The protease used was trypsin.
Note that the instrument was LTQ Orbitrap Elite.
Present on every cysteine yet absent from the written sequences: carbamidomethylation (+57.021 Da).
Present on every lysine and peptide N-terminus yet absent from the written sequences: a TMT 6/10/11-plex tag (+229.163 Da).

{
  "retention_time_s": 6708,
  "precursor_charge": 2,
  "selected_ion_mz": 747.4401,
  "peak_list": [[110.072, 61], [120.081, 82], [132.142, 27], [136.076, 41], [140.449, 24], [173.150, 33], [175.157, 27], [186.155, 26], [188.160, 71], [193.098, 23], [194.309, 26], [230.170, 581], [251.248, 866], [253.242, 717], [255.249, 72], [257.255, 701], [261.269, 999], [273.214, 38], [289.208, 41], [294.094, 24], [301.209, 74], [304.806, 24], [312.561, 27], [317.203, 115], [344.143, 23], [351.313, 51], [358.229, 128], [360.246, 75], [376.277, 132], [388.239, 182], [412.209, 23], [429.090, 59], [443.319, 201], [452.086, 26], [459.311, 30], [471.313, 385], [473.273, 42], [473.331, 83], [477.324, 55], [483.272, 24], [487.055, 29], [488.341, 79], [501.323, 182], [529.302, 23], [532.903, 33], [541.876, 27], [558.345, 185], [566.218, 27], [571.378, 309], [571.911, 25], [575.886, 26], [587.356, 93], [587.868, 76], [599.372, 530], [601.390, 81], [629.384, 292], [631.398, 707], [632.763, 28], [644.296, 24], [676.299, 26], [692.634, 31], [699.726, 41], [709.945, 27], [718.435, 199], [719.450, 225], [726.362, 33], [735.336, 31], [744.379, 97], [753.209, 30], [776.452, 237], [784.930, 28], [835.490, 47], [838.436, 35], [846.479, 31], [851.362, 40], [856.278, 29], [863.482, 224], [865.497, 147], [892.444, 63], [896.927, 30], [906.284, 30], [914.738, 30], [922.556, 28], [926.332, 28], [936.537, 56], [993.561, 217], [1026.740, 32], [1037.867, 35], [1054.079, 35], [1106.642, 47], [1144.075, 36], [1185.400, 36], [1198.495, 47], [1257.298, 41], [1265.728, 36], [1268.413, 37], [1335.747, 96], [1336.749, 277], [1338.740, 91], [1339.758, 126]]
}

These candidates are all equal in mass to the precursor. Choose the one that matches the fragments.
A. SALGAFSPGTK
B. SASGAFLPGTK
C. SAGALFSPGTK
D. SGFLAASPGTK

Answer: A
Looking at matched b and y ions, we get 15 for A, 7 for B, 11 for C and 7 for D.

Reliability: 99%
Ion assignments:
immonium F 120.081
cleaved tag 230.170
a1 289.208
b1 317.203
a2 360.246
y1 376.277
b2 388.239
y2-H2O 459.311
a3 473.331
y2 477.324
b3 501.323
b4 558.345
a5 601.390
b5 629.384
y4 631.398
y5 718.435
b6 776.452
a7 835.490
b7 863.482
y6 865.497
y7 936.537
y8 993.561
y9 1106.642